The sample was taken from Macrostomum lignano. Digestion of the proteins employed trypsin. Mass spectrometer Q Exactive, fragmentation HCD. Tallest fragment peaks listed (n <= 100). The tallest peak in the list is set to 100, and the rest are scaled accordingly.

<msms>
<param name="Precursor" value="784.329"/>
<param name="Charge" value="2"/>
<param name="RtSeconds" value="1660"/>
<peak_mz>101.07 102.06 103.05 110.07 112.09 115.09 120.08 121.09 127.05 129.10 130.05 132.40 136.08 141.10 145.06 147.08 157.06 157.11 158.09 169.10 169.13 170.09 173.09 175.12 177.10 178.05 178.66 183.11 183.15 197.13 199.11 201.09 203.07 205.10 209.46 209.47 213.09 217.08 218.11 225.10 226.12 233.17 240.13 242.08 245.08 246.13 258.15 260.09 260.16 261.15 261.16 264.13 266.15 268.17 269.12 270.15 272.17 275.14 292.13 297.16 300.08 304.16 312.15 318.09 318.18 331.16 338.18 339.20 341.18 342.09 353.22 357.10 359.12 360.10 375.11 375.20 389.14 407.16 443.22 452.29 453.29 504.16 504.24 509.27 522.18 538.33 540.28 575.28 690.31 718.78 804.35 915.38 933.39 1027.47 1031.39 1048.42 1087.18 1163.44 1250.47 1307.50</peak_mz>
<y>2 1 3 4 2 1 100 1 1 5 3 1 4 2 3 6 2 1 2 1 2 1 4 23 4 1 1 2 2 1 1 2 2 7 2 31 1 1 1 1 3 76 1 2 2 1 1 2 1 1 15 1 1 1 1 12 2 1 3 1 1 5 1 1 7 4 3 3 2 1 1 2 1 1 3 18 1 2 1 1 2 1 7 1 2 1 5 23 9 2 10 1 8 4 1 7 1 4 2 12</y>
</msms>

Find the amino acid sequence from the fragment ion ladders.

Taking the precursor at m/z 784.329 with its charge of 2+, we get a neutral mass of 1566.643 Da.

For the y series, read from the C-terminus and start from water plus a proton (19.018):
y1 175.12: +156.10 = R
y2 304.16: +129.04 = E
y3 375.20: +71.04 = A
y4 504.24: +129.04 = E
y5 575.28: +71.04 = A
y6 690.31: +115.03 = D
y7 804.35: +114.04 = N
y8 933.39: +129.04 = E
y9 1048.42: +115.03 = D
y10 1163.44: +115.02 = D
y11 1250.47: +87.03 = S
y12 1307.50: +57.03 = G
Mass difference, last y ion to MH+: 260.15 = tentatively F + L/I, order unknown

The b series goes from the N-terminus, and its starting value is a proton (1.007):
b2 261.16: +260.15 = tentatively F + L/I, order unknown
b3 318.18: +57.02 = G

The steps fix <gap 260.15>GSDDENDAEAER, where a mass stands for residues that they leave open.

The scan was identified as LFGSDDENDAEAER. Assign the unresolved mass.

LF weighs 260.152, for the gap of 260.15.
Total: 1566.643 Da calculated, 1566.643 Da from the precursor.

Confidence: 0.99
Identified fragments: 120.08 F immonium, 233.17 a2, 575.28 y5, 175.12 y1, 375.20 y3, 261.16 b2, 1307.50 y12, 804.35 y7, 690.31 y6, 933.39 y8, 504.24 y4, 205.10 int(FG), 318.18 b3, 1048.42 y9, 304.16 y2, 177.10 int(FG-CO), 173.09 int(AE-CO), 1163.44 y10, 292.13 int(FGS), 375.11 int(GSDD), 145.06 int(GS), 1250.47 y11, 407.16 int(FGSD), 242.08 int(GSD-H2O), 203.07 int(SD), 260.09 int(GSD), 245.08 int(DE), 201.09 int(AE), 718.78 y13-H2O^2, 112.09 R-NH3 immonium, 158.09 y1-NH3, 915.38 y8-H2O, 318.09 int(SDD), 157.11 y1-H2O, 217.08 int(DE-CO), 342.09 int(DDE-H2O), 359.12 int(DEN), 360.10 int(DDE), 1031.39 y9-NH3, 127.05 int(GS-H2O), 300.08 int(SDD-H2O), 102.06 E immonium